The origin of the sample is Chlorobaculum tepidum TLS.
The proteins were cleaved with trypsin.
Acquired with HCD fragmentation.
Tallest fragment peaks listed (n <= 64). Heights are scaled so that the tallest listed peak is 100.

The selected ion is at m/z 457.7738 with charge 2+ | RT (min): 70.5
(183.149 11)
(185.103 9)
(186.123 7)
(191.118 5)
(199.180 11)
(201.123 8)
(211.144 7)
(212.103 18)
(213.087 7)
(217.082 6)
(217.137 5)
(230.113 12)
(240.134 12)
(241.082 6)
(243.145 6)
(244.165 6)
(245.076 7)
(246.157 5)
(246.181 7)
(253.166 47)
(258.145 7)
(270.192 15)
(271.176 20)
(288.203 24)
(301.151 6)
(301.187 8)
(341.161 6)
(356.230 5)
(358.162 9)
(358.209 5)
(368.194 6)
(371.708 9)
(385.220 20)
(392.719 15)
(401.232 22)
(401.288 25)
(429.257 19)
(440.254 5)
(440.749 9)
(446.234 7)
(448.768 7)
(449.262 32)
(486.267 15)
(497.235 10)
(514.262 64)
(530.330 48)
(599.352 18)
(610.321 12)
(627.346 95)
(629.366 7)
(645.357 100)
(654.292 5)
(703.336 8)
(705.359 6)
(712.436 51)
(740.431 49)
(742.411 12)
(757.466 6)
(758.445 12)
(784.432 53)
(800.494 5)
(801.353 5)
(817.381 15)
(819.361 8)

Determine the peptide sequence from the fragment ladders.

Since the precursor at m/z 457.7738 has charge 2+, its neutral mass is 913.533 Da.

The y series goes from the C-terminus, and its starting value is water plus a proton (19.018):
y2 288.203: +269.185 = possibly L/I + R (order not shown)
y3 401.288: +113.085 = L/I
y4 530.330: +129.042 = E
y5 645.357: +115.027 = D
What is left from the last y ion to MH+: 269.18 = possibly L/I + R (order not shown)

From a start of one proton (1.007), the b ions read from the N-terminal end:
b2 270.192: +269.185 = possibly L/I + R (order not shown)
b3 385.220: +115.028 = D
b4 514.262: +129.042 = E
b5 627.346: +113.084 = L/I
b6 740.431: +113.085 = L/I
From the last b ion up to MH+ less water: 156.10 = R

The steps fix [gap 269.185]DELLR, where a mass stands for residues that they leave open. Read L as L or I.

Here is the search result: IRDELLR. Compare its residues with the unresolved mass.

The gap of 269.185 is IR, calculated 269.185.
The peptide's calculated mass is 913.535 Da.

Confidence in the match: 99%
Peak assignments:
288.20	y2
401.29	y3
530.33	y4
645.36	y5
401.23	y6++
270.19	b2
385.22	b3
514.26	b4
627.35	b5
740.43	b6
271.18	y2-NH3
784.43	y6-NH3
392.72	y6-NH3++
253.17	b2-NH3
368.19	b3-NH3
497.24	b4-NH3
610.32	b5-NH3
486.27	a4
599.35	a5
712.44	a6
448.77	p-H2O++
449.26	p-NH3++
217.08	int. DE-CO
245.08	int. DE
358.16	int. DEL